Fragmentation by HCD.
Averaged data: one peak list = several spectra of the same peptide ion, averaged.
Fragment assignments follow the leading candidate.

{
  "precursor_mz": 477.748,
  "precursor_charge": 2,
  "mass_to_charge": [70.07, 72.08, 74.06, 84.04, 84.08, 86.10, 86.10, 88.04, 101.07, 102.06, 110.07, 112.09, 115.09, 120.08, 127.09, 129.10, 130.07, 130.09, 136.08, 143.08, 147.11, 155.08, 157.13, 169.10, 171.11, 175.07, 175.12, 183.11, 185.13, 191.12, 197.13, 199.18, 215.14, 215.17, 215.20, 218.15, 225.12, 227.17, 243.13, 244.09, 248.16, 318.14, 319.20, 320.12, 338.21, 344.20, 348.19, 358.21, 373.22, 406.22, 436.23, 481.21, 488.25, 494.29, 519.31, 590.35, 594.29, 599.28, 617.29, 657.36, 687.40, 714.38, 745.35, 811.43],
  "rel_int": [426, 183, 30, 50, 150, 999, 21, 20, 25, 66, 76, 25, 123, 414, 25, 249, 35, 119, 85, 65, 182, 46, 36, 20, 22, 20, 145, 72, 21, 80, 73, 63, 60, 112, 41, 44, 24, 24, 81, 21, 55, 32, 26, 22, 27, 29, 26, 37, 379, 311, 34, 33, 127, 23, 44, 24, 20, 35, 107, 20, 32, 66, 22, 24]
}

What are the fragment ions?
imm L/I (86.10), imm P (70.07), y3 (373.22), y1 (175.12), y4 (488.25), y5 (617.29), internal LE (243.13), a2 (197.13), imm E (102.06), internal LL-CO (199.18), internal LE-CO (215.14), a1 (84.04), y5-H2O (599.28), imm T (74.06), b3 (338.21), imm R-NH3 (112.09), internal LL (227.17), b2 (225.12), imm D (88.04)

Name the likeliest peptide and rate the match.
  E[-18.0106]LLEDPTR, probability 99%